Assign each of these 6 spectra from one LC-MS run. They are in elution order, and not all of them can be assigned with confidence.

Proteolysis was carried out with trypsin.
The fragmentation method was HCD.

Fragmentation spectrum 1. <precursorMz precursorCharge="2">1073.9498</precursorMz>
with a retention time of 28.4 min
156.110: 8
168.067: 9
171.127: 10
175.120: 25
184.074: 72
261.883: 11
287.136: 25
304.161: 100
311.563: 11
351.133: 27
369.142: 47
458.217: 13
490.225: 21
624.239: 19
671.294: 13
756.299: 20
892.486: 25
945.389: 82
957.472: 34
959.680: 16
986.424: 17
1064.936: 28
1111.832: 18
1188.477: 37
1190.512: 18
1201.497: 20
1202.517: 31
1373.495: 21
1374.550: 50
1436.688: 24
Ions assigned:
y1 +R	175.120
y2 +E	304.161
y4 +AD	490.225
y8	945.389
y10 +NE	1188.477
y11 +W	1374.550
y12 2+ +H	756.299
b3 +TGQ	287.136
b10	1201.497
p-NH3 2+	1064.936
Call: TGQFNSHWNEPENDADER selected as M+1
Certainty: probable, 90%
Molecular formula: C89H124N28O35
Share of listed intensity explained: 48%
Residues the ladder does not order: T1-Q3, F4-S6, N9-E10, P11-D14, A15-D16

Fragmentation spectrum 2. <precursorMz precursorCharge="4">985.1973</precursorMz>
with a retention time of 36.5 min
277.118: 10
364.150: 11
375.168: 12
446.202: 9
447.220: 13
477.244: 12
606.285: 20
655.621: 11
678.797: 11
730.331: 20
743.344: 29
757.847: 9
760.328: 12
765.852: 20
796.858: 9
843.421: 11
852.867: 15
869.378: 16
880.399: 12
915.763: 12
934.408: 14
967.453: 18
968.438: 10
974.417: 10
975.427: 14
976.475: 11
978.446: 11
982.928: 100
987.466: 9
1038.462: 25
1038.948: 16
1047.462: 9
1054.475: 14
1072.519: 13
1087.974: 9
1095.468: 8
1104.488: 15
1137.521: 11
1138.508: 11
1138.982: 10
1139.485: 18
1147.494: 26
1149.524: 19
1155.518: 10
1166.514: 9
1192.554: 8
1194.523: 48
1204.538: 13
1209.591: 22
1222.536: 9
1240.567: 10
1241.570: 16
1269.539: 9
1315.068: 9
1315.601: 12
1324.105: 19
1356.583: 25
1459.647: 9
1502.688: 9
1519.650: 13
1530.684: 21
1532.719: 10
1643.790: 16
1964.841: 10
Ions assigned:
y4	477.244
y5 +E	606.285
y6 +H	743.344
y7 +H	880.399
y9 +SS	1054.475
y10 +T	1155.518
y11 +N	1269.539
y12 +S	1356.583
y12 2+	678.797
y13 +Y	1519.650
y13 2+	760.328
y15 2+ +NA	852.867
y16 2+ +Y	934.408
y17 +P	1964.841
y17 2+	982.928
y17 3+	655.621
y20 2+ +SNQ	1147.494
b3 +SEF	364.150
b7	869.378
b11	1194.523
b14 +PPA	1459.647
b14 2+	730.331
b15 +A	1530.684
b15 2+	765.852
b16 +I	1643.790
y10-H2O	1137.521
y17-NH3 2+	974.417
y19-NH3 2+	1095.468
y20-NH3 2+	1138.982
y24-NH3 2+	1315.068
b19-NH3 2+	978.446
a11	1166.514
internal EF	277.118
internal PYN	375.168
internal PYNA	446.202
y20-NH3 2+ iso1	1139.485
Call: SEFEGYRPNGGPPAAISNQPYNAYSNTSSHHETSNR selected as M+1
Certainty: likely, 80%
Alternative assignments: SEFEGYRPNGGPPAAISNQ(+0.98)PYNAYSNTSSHHETSNR (unlikely, 5%); anything else (unlikely, 15%)
Deamidation and a 13C precursor both add about 1 Da.

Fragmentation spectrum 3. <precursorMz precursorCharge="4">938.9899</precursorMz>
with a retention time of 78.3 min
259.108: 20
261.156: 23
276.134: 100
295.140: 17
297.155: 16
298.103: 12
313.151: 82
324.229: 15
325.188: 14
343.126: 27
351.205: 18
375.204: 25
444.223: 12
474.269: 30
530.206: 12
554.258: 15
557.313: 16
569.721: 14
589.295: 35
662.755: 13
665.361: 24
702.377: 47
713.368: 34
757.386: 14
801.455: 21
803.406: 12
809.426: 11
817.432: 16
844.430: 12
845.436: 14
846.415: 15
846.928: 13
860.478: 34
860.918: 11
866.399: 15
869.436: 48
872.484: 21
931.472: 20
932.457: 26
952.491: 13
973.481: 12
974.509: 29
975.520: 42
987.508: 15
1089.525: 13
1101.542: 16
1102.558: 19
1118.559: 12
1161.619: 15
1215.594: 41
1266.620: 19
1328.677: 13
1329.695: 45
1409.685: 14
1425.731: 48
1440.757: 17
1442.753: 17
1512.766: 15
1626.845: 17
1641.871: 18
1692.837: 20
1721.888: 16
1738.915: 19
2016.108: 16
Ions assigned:
y2 +NK	261.156
y4 +NV	474.269
y5 +D	589.295
y6 +I	702.377
y7 +V	801.455
y8 +A	872.484
y9 +D	987.508
y10 +N	1101.542
y11 +N	1215.594
y12 +L	1328.677
y13 +P	1425.731
y13 2+	713.368
y14 +S	1512.766
y16 2+ +PQ	869.436
y31 2+	1738.915
b2 +FQ	276.134
b3 +V	375.204
b7	817.432
b14 2+	846.415
b25 2+	1440.757
y16-NH3 2+	860.918
b2-NH3	259.108
b4-H2O	444.223
b5-H2O	557.313
internal PQS-H2O	295.140
internal PQS	313.151
internal PLI	324.229
internal PLN	325.188
internal PLNND	554.258
Call: FQVSILEQC(+57.02)FDKPVPLIPQSPLNNDAVIDNVNK selected as M+1
Certainty: possible, 60%
Alternative assignments: FQVSILEQ(+0.98)C(+57.02)FDKPVPLIPQSPLNNDAVIDNVNK (unlikely, 35%)
Deamidation and a 13C precursor both add about 1 Da.

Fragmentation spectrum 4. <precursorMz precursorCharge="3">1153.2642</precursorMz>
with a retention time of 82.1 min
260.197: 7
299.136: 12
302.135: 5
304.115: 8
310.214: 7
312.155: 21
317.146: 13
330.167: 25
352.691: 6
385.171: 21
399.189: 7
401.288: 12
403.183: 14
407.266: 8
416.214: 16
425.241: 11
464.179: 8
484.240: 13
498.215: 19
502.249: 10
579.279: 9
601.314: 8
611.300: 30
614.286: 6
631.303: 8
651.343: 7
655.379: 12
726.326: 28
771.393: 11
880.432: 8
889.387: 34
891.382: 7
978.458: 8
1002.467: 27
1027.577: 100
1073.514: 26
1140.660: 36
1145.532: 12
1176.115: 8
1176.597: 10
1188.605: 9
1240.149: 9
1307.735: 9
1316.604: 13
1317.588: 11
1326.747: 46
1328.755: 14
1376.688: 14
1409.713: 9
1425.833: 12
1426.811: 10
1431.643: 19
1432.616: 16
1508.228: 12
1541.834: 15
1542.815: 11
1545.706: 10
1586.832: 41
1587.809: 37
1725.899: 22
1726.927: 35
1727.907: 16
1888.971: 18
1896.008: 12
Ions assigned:
y2 +LK	260.197
y3 +F	407.266
y5 +TF	655.379
y10	1188.605
y12 +ST	1376.688
y14 +PL	1586.832
y17 +PVL	1896.008
y21 2+	1176.115
y22 2+ +K	1240.149
y27 2+	1508.228
b3 +DLT	330.167
b3-H2O	312.155
b4-H2O	425.241
b14-NH3	1545.706
Call: DLTIGYDNSKPDN(+0.98)KPVLPLSTSSEMVTFFLK
Certainty: possible, 50%
Alternative assignments: DLTIGYDNSKPDNKPVLPLSTSSEMVTFFLK selected as M+1 (unlikely, 35%); anything else (unlikely, 15%)
Deamidation and a 13C precursor both add about 1 Da.

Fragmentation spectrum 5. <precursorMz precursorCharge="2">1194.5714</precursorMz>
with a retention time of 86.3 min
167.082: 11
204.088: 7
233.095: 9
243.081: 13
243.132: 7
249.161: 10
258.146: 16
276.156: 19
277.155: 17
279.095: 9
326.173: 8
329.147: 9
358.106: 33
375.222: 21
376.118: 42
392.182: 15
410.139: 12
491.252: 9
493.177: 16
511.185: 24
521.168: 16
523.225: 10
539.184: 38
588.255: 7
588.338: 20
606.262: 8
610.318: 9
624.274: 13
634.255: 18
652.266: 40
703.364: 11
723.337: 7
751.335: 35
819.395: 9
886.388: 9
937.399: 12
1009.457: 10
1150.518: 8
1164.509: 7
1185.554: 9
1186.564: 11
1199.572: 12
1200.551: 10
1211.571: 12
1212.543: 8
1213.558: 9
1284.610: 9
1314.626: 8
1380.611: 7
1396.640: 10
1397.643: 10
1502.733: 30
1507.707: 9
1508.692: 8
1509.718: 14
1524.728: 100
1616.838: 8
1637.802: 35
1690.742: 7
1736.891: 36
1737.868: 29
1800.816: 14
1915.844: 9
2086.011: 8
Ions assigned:
y2 +EK	276.156
y3 +V	375.222
y5 +NV	588.338
y6 +D	703.364
y10	1199.572
y13 +PID	1524.728
y14 +L	1637.802
y15 +V	1736.891
b3 +EMD	376.118
b4 +Y	539.184
b5 +I	652.266
b6 +V	751.335
b15	1800.816
y2-H2O	258.146
y13-NH3	1507.707
b2-H2O	243.081
b3-H2O	358.106
b4-H2O	521.168
b5-H2O	634.255
a2	233.095
a4	511.185
a5	624.274
a6	723.337
p-H2O 2+	1185.554
internal YI-CO	249.161
internal YI	277.155
internal PID	326.173
internal DNV	329.147
internal DYI	392.182
internal MDY	410.139
internal DYIV	491.252
internal MDYI	523.225
Call: EMDYIVLPIDMETIDNVVEK with a sodium ion in place of a proton (+21.982 Da) (unlocalised)
Certainty: probable, 90%

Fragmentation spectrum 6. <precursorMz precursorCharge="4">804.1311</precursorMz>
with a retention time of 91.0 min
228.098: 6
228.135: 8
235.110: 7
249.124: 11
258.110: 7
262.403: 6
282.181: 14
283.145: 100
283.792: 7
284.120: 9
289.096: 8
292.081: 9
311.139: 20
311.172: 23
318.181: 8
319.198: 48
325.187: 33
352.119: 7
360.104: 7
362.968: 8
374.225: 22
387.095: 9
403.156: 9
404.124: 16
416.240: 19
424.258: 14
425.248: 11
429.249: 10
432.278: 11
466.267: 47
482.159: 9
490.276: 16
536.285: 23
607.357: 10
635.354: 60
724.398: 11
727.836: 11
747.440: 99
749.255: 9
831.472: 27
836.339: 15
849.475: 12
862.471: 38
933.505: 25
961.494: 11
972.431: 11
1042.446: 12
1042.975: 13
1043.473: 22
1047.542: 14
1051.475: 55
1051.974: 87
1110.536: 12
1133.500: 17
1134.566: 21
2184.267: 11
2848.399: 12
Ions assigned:
y3 +TAK	319.198
y4 +F	466.267
y7 +PAI	747.440
y7 2+	374.225
y8 +D	862.471
y9 +A	933.505
y10 +N	1047.542
y11 +S	1134.566
b3 +PNL	325.187
b5 +PN	536.285
b6 +V	635.354
b8 +LT	849.475
b8-H2O	831.472
a6	607.357
internal PAI	282.181
internal PNV	311.172
internal C(+57.02)QD	404.124
internal LPNV	424.258
internal PAIF	429.249
Call: PNLPNVLTFMC(+57.02)QDFSEDASNADPAIFTAK
Certainty: probable, 90%
Molecular formula: C141H213N35O47S2
Share of listed intensity explained: 47%
Residues the ladder does not order: P1-L3, P4-N5, L7-T8, F9-A18, P23-I25, T27-K29